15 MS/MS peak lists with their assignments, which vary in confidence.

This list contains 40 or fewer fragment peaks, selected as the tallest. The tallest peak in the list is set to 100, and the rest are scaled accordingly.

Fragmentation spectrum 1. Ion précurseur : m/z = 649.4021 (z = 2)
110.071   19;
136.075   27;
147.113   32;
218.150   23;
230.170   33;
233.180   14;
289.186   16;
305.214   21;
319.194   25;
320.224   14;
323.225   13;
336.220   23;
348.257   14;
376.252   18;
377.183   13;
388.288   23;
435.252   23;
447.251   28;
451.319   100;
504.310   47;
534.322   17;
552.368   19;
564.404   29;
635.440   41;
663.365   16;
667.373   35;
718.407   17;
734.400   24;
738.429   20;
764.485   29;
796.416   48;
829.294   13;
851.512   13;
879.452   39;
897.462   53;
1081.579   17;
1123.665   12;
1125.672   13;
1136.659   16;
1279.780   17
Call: (tmtpro)-AASQ(deam)ALK(tmtpro)
Estimated confidence: 0.98
Annotation:
  451.319 y1
  564.404 y2
  635.440 y3
  764.485 y4
  851.512 y5
  376.252 b1
  534.322 b3
  663.365 b4
  734.400 b5
  348.257 a1
  305.214 whole tag

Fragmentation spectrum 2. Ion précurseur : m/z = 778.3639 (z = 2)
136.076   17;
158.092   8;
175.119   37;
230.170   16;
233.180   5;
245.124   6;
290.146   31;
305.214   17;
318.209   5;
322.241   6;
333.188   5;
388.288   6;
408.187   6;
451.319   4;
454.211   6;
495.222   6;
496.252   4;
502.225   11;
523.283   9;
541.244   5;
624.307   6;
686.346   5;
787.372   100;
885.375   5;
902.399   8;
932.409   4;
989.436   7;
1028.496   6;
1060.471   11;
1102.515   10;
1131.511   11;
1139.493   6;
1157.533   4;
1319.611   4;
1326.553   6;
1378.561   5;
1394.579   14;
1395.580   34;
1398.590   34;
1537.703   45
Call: [+304.2071]-C[+45.9877]SLDYGAAYSR
Estimated confidence: 0.90
Annotation:
  175.119 y1
  496.252 y4
  624.307 y6
  787.372 y7
  902.399 y8
  1102.515 y10
  454.211 b1
  541.244 b2
  932.409 b5
  989.436 b6
  1060.471 b7
  1131.511 b8
  158.092 y1-NH3
  245.124 y2-NH3
  408.187 y3-NH3
  885.375 y8-NH3
  136.076 Y immonium
  305.214 whole tag

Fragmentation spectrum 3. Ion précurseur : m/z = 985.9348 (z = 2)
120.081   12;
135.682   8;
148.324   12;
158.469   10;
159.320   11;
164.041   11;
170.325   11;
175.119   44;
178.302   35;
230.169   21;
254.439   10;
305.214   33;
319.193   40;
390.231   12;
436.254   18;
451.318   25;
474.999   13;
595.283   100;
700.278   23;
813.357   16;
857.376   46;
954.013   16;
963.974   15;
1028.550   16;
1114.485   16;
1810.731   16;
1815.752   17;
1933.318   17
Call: [+304.2071]-MC[+45.9877]DLVSDFDGFSER
Estimated confidence: 0.90
Annotation:
  175.119 y1
  595.283 y5
  857.376 y7
  436.254 b1
  700.278 b3
  813.357 b4
  1114.485 b7
  120.081 F immonium
  305.214 whole tag

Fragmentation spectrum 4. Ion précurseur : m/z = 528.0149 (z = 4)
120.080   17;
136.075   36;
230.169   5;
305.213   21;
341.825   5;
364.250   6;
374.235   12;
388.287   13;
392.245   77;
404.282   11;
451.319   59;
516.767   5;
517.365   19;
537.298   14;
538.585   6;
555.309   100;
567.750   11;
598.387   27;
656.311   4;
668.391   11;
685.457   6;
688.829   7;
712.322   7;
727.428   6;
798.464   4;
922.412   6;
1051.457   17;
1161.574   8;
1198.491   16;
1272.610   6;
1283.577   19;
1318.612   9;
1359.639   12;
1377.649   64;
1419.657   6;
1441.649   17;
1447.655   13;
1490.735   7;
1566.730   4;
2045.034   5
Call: (tmtpro)-SYLSEEM(ox)IAEFK(tmtpro) with a calcium ion in place of two protons (+37.947 Da) (unlocalised)
Estimated confidence: 0.90
Annotation:
  451.319 y1
  598.387 y2
  727.428 y3
  798.464 y4
  1441.649 y9
  392.245 b1
  555.309 b2
  668.391 b3
  1051.457 b6
  1198.491 b7
  1161.574 y7-CH4SO
  1377.649 y9-CH4SO
  712.322 y9-H2O++
  1490.735 y10-CH4SO
  537.298 b2-H2O
  1318.612 b9-CH4SO
  1447.655 b10-CH4SO
  364.250 a1
  120.080 F immonium
  136.075 Y immonium
  305.213 whole tag

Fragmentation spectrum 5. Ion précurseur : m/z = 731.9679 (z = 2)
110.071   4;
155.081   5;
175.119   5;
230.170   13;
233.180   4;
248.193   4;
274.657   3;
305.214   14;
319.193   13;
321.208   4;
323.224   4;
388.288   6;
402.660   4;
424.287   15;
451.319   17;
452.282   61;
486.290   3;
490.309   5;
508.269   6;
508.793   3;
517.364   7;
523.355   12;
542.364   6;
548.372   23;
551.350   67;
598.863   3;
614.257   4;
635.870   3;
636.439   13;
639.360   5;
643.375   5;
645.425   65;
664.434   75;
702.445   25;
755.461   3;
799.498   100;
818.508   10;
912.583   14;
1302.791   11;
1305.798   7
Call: (tmtpro)-FVLPGPPK(tmtpro)
Estimated confidence: 0.99
Annotation:
  451.319 y1
  548.372 y2
  645.425 y3
  702.445 y4
  799.498 y5
  912.583 y6
  452.282 b1
  551.350 b2
  664.434 b3
  818.508 b5
  424.287 a1
  523.355 a2
  636.439 a3
  155.081 internal-PG
  305.214 whole tag

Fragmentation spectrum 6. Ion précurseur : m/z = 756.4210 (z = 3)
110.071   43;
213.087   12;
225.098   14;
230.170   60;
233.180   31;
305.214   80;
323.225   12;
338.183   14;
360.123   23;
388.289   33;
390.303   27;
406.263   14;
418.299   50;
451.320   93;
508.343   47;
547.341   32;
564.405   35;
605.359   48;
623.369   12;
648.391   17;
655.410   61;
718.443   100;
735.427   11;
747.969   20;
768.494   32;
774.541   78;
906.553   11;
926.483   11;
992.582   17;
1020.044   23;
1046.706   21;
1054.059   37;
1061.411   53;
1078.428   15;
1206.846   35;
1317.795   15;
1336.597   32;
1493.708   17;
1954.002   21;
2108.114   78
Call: [+304.2071]-LQ[+0.9840]TC[+45.9877]C[+45.9877]DK[+304.2071]PLLK[+304.2071]
Estimated confidence: 0.90
Annotation:
  451.320 y1
  564.405 y2
  774.541 y4
  1206.846 y5
  418.299 b1
  547.341 b2
  648.391 b3
  1061.411 b6
  1493.708 b7
  390.303 a1
  305.214 whole tag

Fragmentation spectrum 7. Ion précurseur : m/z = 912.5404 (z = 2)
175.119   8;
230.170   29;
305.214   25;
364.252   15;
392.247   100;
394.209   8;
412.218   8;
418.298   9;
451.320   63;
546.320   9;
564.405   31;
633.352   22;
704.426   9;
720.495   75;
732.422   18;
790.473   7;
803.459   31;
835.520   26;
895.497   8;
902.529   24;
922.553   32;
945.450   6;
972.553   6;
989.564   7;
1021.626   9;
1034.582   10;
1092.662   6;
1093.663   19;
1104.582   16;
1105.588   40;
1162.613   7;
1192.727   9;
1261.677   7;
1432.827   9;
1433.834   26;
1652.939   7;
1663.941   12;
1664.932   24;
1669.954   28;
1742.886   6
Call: (tmtpro)-SPGSVAVSN(deam)GVIK(tmtpro)
Estimated confidence: 0.99
Annotation:
  451.320 y1
  564.405 y2
  720.495 y4
  835.520 y5
  922.553 y6
  1021.626 y7
  1092.662 y8
  1432.827 y12
  392.247 b1
  546.320 b3
  633.352 b4
  732.422 b5
  803.459 b6
  902.529 b7
  989.564 b8
  1104.582 b9
  364.252 a1
  704.426 a5
  412.218 internal-PGSVA
  305.214 whole tag

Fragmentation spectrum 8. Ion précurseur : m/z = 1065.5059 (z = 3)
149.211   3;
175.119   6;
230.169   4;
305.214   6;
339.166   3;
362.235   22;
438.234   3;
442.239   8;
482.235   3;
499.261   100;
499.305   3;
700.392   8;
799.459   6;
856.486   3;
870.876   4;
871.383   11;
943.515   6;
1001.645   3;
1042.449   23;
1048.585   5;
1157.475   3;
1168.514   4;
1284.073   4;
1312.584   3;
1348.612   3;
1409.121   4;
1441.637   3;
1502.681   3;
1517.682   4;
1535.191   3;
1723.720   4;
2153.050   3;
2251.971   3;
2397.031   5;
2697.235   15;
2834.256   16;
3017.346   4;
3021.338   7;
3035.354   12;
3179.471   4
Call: (tmtpro)-GPP(ox)GAVGSP(ox)GVNGAP(ox)GEAGRDGNP(ox)GSDGPP(ox)GR
Estimated confidence: 0.35
Annotation:
  175.119 y1
  442.239 y4
  499.261 y5
  871.383 y9
  1042.449 y11
  1157.475 y12
  1441.637 y15
  870.876 y18++
  2251.971 y24
  362.235 b1
  700.392 b5
  799.459 b6
  856.486 b7
  943.515 b8
  2153.050 b21
  1348.612 b27++
  482.235 y5-NH3
  1723.720 y18-NH3
  339.166 internal-PP(ox)GA
  438.234 internal-PP(ox)GAV
  305.214 whole tag

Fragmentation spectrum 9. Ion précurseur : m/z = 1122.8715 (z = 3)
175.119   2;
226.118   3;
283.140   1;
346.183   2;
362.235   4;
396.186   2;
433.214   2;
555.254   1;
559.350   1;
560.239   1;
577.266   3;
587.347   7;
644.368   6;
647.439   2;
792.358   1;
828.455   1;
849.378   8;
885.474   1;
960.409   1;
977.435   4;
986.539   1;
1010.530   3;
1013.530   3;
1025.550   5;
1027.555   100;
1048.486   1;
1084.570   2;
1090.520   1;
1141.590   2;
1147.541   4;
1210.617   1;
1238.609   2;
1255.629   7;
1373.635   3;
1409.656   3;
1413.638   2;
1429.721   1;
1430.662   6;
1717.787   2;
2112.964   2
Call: (tmtpro)-GPQGPSGQAGNP(ox)GPQGTQGPEGLQGSQGSSGNR
Estimated confidence: 0.65
Annotation:
  175.119 y1
  346.183 y3
  433.214 y4
  577.266 y6
  792.358 y8
  849.378 y9
  977.435 y10
  1090.520 y11
  1147.541 y12
  1373.635 y14
  1430.662 y15
  362.235 b1
  587.347 b3
  644.368 b4
  828.455 b6
  885.474 b7
  1013.530 b8
  1084.570 b9
  1141.590 b10
  1255.629 b11
  560.239 y6-NH3
  960.409 y10-NH3
  1413.638 y15-NH3
  1238.609 b11-NH3
  559.350 a3
  283.140 internal-PQG
  396.186 internal-P(ox)GPQ

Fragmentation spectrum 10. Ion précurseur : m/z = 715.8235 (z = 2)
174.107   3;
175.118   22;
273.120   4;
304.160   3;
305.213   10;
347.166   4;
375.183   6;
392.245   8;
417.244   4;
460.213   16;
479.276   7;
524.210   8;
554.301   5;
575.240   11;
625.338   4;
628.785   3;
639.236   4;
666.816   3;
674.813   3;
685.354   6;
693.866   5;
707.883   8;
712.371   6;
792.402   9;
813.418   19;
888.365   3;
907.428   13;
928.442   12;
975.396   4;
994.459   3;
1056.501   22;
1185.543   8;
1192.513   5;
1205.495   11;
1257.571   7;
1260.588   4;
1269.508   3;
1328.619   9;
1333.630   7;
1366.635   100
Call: (tmtpro)-SSPTDDSM(ox)DR
Estimated confidence: 0.99
Annotation:
  175.118 y1
  524.210 y4
  639.236 y5
  392.245 b1
  479.276 b2
  792.402 b5
  907.428 b6
  994.459 b7
  273.120 y2-NH3
  460.213 y4-CH4SO
  575.240 y5-CH4SO
  888.365 y8-CH4SO
  975.396 y9-CH4SO
  305.213 whole tag

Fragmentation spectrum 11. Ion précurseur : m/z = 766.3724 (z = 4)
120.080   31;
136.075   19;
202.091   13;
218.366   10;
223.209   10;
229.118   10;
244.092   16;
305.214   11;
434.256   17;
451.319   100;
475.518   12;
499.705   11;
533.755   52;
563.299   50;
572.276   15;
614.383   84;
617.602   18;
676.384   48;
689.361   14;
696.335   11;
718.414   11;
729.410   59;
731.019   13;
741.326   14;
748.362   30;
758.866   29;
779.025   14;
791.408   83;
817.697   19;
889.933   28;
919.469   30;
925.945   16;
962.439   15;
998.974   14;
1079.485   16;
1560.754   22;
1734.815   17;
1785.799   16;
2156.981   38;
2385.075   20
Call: (tmtpro)-EEIDQM(ox)FAAFPPDVTGNLDYK(tmtpro) with a calcium ion in place of two protons (+37.947 Da) (unlocalised)
Estimated confidence: 0.90
Annotation:
  451.319 y1
  614.383 y2
  729.410 y3
  1560.754 y11
  889.933 y13++
  434.256 b1
  563.299 b2
  676.384 b3
  791.408 b4
  919.469 b5
  1785.799 b13-CH4SO
  2156.981 b17-CH4SO
  2385.075 b19-CH4SO
  229.118 internal-ID
  244.092 internal-DQ
  120.080 F immonium
  136.075 Y immonium
  305.214 whole tag

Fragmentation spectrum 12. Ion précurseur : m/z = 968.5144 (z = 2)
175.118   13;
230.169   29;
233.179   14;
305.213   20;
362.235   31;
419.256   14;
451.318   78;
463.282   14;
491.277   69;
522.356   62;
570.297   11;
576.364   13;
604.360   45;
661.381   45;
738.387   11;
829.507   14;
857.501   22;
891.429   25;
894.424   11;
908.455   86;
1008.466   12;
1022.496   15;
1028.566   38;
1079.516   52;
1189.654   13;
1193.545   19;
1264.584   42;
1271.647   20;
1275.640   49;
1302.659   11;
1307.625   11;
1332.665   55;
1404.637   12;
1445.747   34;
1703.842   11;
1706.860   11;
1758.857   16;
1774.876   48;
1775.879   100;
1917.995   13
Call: (tmtpro)-GELGPVGNP(ox)GPAGP(ox)AGPR
Estimated confidence: 0.35
Other possibilities: (tmtpro)-GELGPVGNP(ox)GPAGPAGP(ox)R (confidence 0.35)
Too few site-determining ions to place the modification firmly.
Annotation (first sequence):
  175.118 y1
  570.297 y6
  738.387 y8
  908.455 y10
  1022.496 y11
  1079.516 y12
  1275.640 y14
  1332.665 y15
  1445.747 y16
  362.235 b1
  491.277 b2
  604.360 b3
  661.381 b4
  857.501 b6
  1028.566 b8
  891.429 y10-NH3
  463.282 a2
  576.364 a3
  829.507 a6
  305.213 whole tag

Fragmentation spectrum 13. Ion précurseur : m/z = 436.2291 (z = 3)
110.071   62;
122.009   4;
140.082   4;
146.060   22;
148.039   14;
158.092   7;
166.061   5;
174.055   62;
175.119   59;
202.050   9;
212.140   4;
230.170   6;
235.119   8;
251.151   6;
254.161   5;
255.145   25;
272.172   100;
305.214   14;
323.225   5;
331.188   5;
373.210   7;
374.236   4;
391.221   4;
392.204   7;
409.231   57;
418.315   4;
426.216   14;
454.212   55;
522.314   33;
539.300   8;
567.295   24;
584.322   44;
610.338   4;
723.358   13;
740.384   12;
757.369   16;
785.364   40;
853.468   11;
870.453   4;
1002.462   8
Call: [+304.2071]-C[+45.9877]LW[+31.9898]IHPR
Estimated confidence: 0.40
Annotation:
  175.119 y1
  272.172 y2
  409.231 y3
  522.314 y4
  740.384 y5
  853.468 y6
  454.212 b1
  567.295 b2
  785.364 b3
  158.092 y1-NH3
  254.161 y2-H2O
  255.145 y2-NH3
  391.221 y3-H2O
  392.204 y3-NH3
  723.358 y5-NH3
  426.216 a1
  539.300 a2
  757.369 a3
  235.119 internal-HP
  251.151 internal-IH
  110.071 H immonium
  305.214 whole tag

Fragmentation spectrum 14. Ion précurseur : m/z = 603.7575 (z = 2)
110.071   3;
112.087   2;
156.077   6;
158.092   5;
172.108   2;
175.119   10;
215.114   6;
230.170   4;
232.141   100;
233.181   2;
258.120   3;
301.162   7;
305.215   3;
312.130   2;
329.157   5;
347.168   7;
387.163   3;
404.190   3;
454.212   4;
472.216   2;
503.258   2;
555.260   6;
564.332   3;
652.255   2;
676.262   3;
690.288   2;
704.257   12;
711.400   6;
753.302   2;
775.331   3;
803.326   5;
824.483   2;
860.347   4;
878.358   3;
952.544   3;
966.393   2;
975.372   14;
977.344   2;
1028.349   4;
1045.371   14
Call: [+304.2071]-C[+45.9877]TC[+45.9877]VGN[+0.9840]GR
Estimated confidence: 0.90
Annotation:
  175.119 y1
  232.141 y2
  347.168 y3
  404.190 y4
  503.258 y5
  652.255 y6
  753.302 y7
  454.212 b1
  555.260 b2
  704.257 b3
  803.326 b4
  860.347 b5
  975.372 b6
  158.092 y1-NH3
  215.114 y2-NH3
  329.157 y3-H2O
  387.163 y4-NH3
  676.262 a3
  775.331 a4
  112.087 R-NH3 immonium
  305.215 whole tag

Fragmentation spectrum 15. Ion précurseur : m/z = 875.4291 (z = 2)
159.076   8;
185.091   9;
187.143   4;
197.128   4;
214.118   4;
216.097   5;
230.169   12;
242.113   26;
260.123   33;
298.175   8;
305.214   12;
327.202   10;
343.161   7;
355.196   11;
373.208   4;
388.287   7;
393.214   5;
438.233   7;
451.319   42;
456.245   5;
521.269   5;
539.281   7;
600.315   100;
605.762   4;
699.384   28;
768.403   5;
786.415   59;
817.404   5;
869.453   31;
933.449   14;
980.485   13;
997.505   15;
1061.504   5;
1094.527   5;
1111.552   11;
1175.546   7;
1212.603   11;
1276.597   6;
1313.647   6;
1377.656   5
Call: TGTLTTNQM[+15.9949]SVC[+45.9877]K[+304.2071]
Estimated confidence: 0.90
Annotation:
  451.319 y1
  600.315 y2
  699.384 y3
  786.415 y4
  933.449 y5
  1061.504 y6
  1175.546 y7
  1276.597 y8
  1377.656 y9
  159.076 b2
  260.123 b3
  373.208 b4
  817.404 b8
  768.403 y4-H2O
  869.453 y5-CH4SO
  997.505 y6-CH4SO
  1111.552 y7-CH4SO
  1212.603 y8-CH4SO
  1313.647 y9-CH4SO
  242.113 b3-H2O
  355.196 b4-H2O
  456.245 b5-H2O
  216.097 internal-TN
  305.214 whole tag

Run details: Sample origin: Mus musculus. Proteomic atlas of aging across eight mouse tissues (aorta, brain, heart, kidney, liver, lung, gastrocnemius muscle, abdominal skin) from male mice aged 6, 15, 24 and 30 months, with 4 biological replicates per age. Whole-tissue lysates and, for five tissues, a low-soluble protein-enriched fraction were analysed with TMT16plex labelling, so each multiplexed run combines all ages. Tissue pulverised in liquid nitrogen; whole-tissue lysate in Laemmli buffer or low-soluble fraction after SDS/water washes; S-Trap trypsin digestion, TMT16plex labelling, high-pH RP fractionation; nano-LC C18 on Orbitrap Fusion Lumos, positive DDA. Proteins were digested with trypsin. Recorded on Orbitrap Fusion Lumos.